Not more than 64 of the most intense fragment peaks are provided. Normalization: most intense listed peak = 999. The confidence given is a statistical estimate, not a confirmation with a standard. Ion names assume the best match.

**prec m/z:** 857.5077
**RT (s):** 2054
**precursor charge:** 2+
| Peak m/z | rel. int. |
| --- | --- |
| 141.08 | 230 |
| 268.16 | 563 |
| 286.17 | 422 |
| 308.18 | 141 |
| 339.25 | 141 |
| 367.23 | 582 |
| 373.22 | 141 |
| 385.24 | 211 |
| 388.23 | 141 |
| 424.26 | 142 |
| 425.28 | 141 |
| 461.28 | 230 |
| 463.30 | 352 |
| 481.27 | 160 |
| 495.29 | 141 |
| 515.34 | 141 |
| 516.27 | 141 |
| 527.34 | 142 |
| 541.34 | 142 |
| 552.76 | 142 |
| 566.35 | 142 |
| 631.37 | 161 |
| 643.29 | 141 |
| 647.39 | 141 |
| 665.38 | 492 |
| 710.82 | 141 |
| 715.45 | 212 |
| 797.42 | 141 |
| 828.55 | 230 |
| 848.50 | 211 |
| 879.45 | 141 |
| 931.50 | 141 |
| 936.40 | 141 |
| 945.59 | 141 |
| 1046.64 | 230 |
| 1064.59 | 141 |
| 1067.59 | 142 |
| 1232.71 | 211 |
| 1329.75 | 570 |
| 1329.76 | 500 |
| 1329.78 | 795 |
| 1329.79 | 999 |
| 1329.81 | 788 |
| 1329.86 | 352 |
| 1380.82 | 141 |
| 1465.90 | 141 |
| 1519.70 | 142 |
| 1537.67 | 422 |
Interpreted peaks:
b3-H2O 268.16
b3 286.17
b4-H2O 367.23
b4 385.24
y4 515.34
y12(2+) 665.38
y6 715.45
b8-H2O 797.42
precursor-H2O(2+) 848.50
y9 1046.64
y11 1232.71
y12 1329.75
Match: LATVPADFALLSNLLR 0.90
Intensity explained: 32%
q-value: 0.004
Source protein: Leucine rich repeat containing 40 (Lrrc40, A0A8I6GL58)
Order not fixed by the main ion series: L1-T3, A6-D7, F8-L10, L11-S12, N13-R16

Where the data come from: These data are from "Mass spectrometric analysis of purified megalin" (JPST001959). Sample species: Rattus rattus. Sample details: extract: purified megalin with co-purified proteins. Cleavage enzyme: trypsin. The experiment used TripleTOF 5600 as its mass spectrometer.